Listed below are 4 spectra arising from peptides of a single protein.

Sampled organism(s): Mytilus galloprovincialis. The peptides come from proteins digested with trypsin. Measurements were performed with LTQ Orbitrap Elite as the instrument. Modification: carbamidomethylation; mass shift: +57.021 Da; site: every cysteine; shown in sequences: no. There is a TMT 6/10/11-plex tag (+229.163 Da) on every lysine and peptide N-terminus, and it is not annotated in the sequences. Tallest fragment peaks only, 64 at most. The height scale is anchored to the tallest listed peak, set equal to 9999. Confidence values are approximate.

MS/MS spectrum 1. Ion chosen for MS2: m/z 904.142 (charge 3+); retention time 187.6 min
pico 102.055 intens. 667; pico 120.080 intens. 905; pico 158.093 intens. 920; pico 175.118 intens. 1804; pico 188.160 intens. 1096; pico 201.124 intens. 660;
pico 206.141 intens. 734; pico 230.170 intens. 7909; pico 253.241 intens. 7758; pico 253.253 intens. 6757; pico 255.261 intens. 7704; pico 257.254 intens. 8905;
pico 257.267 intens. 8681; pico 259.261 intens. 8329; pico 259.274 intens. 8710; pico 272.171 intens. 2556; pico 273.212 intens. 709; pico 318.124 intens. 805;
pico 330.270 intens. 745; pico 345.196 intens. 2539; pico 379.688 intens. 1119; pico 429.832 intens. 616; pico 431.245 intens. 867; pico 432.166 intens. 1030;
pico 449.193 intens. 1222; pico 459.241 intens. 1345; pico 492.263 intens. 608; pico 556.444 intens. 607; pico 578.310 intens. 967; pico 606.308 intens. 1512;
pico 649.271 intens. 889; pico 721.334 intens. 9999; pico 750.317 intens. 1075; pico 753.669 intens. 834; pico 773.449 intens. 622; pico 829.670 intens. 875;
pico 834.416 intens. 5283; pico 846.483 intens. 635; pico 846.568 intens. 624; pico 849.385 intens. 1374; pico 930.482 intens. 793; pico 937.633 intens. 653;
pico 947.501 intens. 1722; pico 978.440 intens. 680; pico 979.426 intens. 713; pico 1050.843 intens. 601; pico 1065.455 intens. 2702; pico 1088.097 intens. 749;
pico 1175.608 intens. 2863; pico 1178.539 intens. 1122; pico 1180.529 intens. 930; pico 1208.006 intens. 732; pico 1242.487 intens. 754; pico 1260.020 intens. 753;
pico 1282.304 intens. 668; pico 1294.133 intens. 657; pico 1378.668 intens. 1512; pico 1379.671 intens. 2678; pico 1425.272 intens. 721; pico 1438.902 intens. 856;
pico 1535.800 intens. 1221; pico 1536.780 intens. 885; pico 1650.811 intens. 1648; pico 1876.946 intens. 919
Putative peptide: DNFDLIIDKLSEVTAENCR (0.99)
Peak assignments: E immonium at 102.055, F immonium at 120.080, y1-NH3 at 158.093, y1 at 175.118, cleaved tag at 230.170, y2-NH3 at 318.124, b1 at 345.196, a2 at 431.245, y3-NH3 at 432.166, y3 at 449.193, b2 at 459.241, a3 at 578.310, b3 at 606.308, y5 at 649.271, b4 at 721.334, y6 at 750.317, b5 at 834.416, y7 at 849.385, b6-NH3 at 930.482, b6 at 947.501, y9 at 1065.455, b8 at 1175.608, y10 at 1178.539, y11 at 1535.800, y12 at 1650.811

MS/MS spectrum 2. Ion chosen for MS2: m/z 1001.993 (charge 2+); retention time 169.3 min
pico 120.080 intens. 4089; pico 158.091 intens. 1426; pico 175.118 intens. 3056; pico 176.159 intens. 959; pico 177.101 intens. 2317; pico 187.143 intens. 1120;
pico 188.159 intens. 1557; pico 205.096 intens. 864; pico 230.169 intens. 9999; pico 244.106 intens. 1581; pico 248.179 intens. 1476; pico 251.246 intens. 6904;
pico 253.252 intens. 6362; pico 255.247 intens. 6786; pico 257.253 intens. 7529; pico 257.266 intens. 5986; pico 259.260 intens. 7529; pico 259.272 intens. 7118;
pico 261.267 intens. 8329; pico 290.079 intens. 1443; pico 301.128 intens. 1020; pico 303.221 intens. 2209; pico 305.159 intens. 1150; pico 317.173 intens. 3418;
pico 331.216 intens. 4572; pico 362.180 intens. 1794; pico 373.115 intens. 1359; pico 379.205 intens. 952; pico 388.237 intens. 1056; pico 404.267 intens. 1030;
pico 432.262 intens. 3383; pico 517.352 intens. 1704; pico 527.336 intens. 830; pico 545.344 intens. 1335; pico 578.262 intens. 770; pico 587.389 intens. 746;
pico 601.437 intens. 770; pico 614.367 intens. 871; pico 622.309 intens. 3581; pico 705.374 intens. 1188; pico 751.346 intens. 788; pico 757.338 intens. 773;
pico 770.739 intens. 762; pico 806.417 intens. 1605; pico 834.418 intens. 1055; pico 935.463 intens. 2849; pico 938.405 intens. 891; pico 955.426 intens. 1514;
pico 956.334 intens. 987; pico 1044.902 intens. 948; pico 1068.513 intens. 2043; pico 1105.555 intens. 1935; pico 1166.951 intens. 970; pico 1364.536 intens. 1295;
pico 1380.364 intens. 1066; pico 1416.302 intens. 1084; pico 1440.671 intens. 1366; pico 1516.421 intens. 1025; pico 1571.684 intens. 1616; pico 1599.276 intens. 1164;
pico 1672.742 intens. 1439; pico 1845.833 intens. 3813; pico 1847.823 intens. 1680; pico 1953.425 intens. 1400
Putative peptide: TTICETLGFEGWGFR (0.99)
Peak assignments: F immonium at 120.080, y1-NH3 at 158.091, y1 at 175.118, cleaved tag at 230.169, internal GWG at 301.128, a1 at 303.221, y2-NH3 at 305.159, b1 at 331.216, y3-NH3 at 362.180, y3 at 379.205, a2 at 404.267, b2 at 432.262, a3 at 517.352, b3-H2O at 527.336, b3 at 545.344, y5 at 622.309, b4 at 705.374, y6 at 751.346, a5 at 806.417, b5 at 834.418, b6 at 935.463, y8-NH3 at 938.405, y8 at 955.426, y9 at 1068.513

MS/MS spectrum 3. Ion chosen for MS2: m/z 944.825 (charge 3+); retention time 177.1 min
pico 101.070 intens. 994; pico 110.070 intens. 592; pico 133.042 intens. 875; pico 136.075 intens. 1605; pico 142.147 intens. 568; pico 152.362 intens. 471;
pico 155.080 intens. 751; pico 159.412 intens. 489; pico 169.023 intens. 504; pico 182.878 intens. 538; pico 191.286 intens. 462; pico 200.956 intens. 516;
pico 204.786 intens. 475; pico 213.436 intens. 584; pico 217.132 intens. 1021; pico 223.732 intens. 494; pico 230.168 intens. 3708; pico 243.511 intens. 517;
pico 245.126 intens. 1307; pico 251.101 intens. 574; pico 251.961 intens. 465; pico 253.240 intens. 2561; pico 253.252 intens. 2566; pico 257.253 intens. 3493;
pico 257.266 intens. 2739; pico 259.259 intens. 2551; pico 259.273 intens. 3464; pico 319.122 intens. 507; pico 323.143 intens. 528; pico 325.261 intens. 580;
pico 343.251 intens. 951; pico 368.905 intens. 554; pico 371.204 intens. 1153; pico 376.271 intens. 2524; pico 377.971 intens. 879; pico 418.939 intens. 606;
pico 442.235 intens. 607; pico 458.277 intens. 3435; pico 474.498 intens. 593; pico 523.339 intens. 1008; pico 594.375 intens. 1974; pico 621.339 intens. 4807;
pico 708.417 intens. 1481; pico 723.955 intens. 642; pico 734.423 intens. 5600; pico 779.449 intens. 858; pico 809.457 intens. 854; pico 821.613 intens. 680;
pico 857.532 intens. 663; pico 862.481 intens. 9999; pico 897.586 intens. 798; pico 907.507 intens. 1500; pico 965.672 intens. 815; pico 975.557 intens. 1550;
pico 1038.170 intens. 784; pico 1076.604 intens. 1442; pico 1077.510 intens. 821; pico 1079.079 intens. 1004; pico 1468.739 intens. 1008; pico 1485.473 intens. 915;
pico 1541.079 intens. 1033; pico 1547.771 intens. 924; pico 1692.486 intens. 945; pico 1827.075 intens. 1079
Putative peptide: LDYLQITQCPGPFYQANAFK (0.99)
Peak assignments: Q immonium at 101.070, C(cam) immonium at 133.042, Y immonium at 136.075, internal PG at 155.080, internal PF-CO at 217.132, cleaved tag at 230.168, internal PF at 245.126, b1 at 343.251, y1 at 376.271, b2 at 458.277, y2 at 523.339, y3 at 594.375, b3 at 621.339, y4 at 708.417, b4 at 734.423, y5 at 779.449, b5 at 862.481, y6 at 907.507, b6 at 975.557, b7 at 1076.604

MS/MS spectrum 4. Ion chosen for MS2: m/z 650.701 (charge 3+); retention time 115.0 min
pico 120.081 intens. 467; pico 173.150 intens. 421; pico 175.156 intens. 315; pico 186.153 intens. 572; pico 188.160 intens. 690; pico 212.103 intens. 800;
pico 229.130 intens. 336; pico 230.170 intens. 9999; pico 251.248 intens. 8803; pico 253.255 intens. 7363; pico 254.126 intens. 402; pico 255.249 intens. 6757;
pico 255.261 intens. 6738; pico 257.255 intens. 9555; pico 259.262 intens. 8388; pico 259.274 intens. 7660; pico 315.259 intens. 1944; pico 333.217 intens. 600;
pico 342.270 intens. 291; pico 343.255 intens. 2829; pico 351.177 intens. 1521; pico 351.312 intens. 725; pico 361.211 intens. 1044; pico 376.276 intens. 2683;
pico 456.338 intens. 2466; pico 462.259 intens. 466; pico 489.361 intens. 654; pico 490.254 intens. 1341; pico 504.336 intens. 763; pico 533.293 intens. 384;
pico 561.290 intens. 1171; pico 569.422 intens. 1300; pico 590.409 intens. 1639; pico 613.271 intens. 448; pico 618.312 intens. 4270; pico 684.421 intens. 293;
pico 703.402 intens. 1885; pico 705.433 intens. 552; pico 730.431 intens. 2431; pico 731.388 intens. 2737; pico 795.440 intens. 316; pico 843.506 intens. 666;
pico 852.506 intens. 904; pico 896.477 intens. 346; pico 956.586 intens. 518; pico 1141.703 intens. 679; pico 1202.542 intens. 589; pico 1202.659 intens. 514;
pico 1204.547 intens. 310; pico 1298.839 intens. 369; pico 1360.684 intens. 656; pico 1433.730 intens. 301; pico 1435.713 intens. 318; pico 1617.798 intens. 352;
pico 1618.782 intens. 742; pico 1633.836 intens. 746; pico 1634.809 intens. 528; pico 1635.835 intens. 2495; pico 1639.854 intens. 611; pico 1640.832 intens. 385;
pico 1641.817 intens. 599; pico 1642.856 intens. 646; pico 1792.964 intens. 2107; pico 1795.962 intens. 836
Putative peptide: MEAGLPNRFDTLK (0.99)
Peak assignments: F immonium at 120.081, cleaved tag at 230.170, a1 at 333.217, b1 at 361.211, y1 at 376.276, a2 at 462.259, y2 at 489.361, b2 at 490.254, a3 at 533.293, b3 at 561.290, y3 at 590.409, b4 at 618.312, a5 at 703.402, y4 at 705.433, b5 at 731.388, y12^2 at 795.440, y5 at 852.506, y8-NH3 at 1202.659, b10 at 1360.684

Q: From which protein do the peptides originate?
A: GPR158/179 extracellular domain-containing protein (MGAL_10B008143, A0A8B6F1F9).

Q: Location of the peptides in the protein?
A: DNFDLIIDKLSEVTAENCR (37-55), TTICETLGFEGWGFR (358-372), LDYLQITQCPGPFYQANAFK (759-778), MEAGLPNRFDTLK (838-850).

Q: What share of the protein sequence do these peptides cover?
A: The peptides include 67 of the 879 residues of the protein (8%).